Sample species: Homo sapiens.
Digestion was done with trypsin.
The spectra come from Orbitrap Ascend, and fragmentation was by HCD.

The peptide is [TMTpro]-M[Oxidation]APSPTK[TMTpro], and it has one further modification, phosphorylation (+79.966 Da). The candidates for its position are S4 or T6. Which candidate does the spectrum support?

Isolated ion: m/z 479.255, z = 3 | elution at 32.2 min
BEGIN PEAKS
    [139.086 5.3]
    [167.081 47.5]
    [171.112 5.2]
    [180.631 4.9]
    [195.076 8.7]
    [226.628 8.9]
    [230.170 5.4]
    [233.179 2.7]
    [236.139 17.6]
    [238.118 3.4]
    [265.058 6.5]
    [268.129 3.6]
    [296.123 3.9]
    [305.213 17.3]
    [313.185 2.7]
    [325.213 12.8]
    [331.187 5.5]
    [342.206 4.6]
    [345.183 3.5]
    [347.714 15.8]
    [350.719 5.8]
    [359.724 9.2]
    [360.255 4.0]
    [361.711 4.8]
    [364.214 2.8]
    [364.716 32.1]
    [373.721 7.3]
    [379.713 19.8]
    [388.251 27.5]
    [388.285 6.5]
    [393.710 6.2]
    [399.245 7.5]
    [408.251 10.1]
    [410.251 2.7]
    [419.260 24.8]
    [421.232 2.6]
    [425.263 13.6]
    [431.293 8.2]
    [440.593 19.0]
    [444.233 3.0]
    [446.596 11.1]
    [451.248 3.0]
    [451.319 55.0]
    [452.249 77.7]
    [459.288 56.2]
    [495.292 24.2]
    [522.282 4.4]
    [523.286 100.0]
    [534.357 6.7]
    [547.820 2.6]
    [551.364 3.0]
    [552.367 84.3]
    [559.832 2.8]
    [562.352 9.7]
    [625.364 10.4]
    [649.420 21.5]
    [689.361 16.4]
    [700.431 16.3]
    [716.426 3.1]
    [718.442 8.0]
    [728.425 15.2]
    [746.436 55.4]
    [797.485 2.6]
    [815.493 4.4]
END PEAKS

Modification site S4, peptide [TMTpro]-M[Oxidation]APS[Phospho]PTK[TMTpro]. Checked against y3^2 at 325.213, y2 at 552.367 and y3 at 649.420: S4 fits, no fit for T6.

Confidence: very high, 99%
Peak identities:
ion	m/z
b2	523.29
y2	552.37
b1	452.25
b2-64	459.29
y1	451.32
a2	495.29
y3	649.42
cleaved tag	305.21
b4-98	689.36
y3^2	325.21
precursor-98^3	446.60
y5-98^2	408.25
y4-98^2	359.72
y4-98	718.44
y2-18	534.36
int(PS[Phospho])	265.06
y5-98	815.49